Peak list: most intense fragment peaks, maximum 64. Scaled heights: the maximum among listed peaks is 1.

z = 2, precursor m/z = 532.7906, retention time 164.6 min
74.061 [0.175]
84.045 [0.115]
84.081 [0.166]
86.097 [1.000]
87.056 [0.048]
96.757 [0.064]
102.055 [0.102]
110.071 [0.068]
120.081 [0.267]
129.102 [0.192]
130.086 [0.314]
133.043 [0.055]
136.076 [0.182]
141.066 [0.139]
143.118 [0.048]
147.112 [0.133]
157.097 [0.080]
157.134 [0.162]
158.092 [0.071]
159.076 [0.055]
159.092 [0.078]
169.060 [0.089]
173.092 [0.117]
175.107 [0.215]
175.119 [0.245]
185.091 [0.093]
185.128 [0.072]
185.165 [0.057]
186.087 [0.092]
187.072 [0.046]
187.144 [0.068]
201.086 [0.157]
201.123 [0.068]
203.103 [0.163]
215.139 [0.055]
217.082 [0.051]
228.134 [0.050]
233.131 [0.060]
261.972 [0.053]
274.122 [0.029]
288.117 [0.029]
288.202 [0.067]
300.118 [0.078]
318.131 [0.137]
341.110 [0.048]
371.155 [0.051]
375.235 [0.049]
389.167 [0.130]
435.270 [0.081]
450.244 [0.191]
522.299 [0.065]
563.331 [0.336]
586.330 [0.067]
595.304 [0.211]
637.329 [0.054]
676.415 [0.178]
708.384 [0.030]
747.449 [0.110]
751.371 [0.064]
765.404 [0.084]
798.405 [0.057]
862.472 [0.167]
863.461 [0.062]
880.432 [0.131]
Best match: TTDAIIGFAR
ID confidence: very strong
Close rivals: -
Elemental formula: C47H77N13O15
Backbone bonds with an ion: 6 of 9
Protein match: Thioredoxin domain-containing protein (TRIADDRAFT_63562, B3RIS1)
Assigned peaks:
74.061 [0.175] [a1]
84.045 [0.115] [unknown]
84.081 [0.166] [unknown]
86.097 [1.000] [immonium L/I]
87.056 [0.048] [unknown]
96.757 [0.064] [unknown]
102.055 [0.102] [unknown]
110.071 [0.068] [unknown]
120.081 [0.267] [immonium F]
129.102 [0.192] [unknown]
130.086 [0.314] [unknown]
133.043 [0.055] [unknown]
136.076 [0.182] [unknown]
141.066 [0.139] [unknown]
143.118 [0.048] [unknown]
147.112 [0.133] [unknown]
157.097 [0.080] [unknown]
157.134 [0.162] [internal AI-CO]
158.092 [0.071] [y1-NH3]
159.076 [0.055] [internal DA-CO]
159.092 [0.078] [unknown]
169.060 [0.089] [unknown]
173.092 [0.117] [unknown]
175.107 [0.215] [a2]
175.119 [0.245] [y1]
185.091 [0.093] [b2-H2O]
185.128 [0.072] [internal AI]
185.165 [0.057] [unknown]
186.087 [0.092] [unknown]
187.072 [0.046] [internal DA]
187.144 [0.068] [unknown]
201.086 [0.157] [unknown]
201.123 [0.068] [unknown]
203.103 [0.163] [b2]
215.139 [0.055] [unknown]
217.082 [0.051] [internal TD]
228.134 [0.050] [unknown]
233.131 [0.060] [unknown]
261.972 [0.053] [unknown]
274.122 [0.029] [unknown]
288.117 [0.029] [internal TDA]
288.202 [0.067] [unknown]
300.118 [0.078] [b3-H2O]
318.131 [0.137] [b3]
341.110 [0.048] [unknown]
371.155 [0.051] [b4-H2O]
375.235 [0.049] [unknown]
389.167 [0.130] [b4]
435.270 [0.081] [unknown]
450.244 [0.191] [y4]
522.299 [0.065] [unknown]
563.331 [0.336] [y5]
586.330 [0.067] [unknown]
595.304 [0.211] [unknown]
637.329 [0.054] [unknown]
676.415 [0.178] [y6]
708.384 [0.030] [unknown]
747.449 [0.110] [y7]
751.371 [0.064] [unknown]
765.404 [0.084] [unknown]
798.405 [0.057] [unknown]
862.472 [0.167] [y8]
863.461 [0.062] [unknown]
880.432 [0.131] [unknown]

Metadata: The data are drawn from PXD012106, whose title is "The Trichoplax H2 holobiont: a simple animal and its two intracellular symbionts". The biological source of the sample is Trichoplax sp. H2. Sample conditions: material: whole animals. Enzyme used for proteolysis: trypsin. MS instrument: Q Exactive | fragmentation: HCD.